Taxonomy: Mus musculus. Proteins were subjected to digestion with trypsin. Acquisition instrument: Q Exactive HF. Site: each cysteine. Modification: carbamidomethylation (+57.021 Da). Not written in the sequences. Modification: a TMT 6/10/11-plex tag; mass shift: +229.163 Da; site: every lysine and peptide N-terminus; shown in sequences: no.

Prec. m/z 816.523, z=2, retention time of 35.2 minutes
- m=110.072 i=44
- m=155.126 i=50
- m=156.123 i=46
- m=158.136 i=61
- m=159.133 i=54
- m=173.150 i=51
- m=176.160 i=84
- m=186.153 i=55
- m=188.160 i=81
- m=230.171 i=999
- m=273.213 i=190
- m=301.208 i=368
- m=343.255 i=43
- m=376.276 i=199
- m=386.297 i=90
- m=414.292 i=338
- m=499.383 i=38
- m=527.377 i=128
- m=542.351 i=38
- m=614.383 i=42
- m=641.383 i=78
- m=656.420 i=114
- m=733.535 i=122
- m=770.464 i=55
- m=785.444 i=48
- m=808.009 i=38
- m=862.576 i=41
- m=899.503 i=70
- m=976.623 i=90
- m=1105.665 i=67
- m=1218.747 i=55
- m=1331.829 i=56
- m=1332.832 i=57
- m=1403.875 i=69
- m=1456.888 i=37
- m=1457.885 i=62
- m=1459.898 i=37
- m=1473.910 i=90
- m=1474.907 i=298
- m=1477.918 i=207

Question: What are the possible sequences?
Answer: ALLENEKK
Confidence in the match: firm, 99%

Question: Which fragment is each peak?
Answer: intact tag (230.171), b1 (301.208), b2 (414.292), y1 (376.276), a1 (273.213), b3 (527.377), y2 (733.535), b4 (656.420), a2 (386.297), y4 (976.623), b6 (899.503), y5 (1105.665), y7 isotope (1332.832), y7 (1331.829), b5 (770.464), y6 (1218.747), y3 (862.576), precursor-NH3²⁺ (808.009), a3 (499.383)

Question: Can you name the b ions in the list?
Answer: b1, b2, b3, b4, b5 and b6.

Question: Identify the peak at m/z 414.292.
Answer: The m/z 414.292 peak is b2, meaning the first 2 residues (AL), charge 1+.

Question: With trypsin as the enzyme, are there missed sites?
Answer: 1 found, after K7.

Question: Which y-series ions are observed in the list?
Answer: y1, y2, y3, y4, y5, y6 and y7.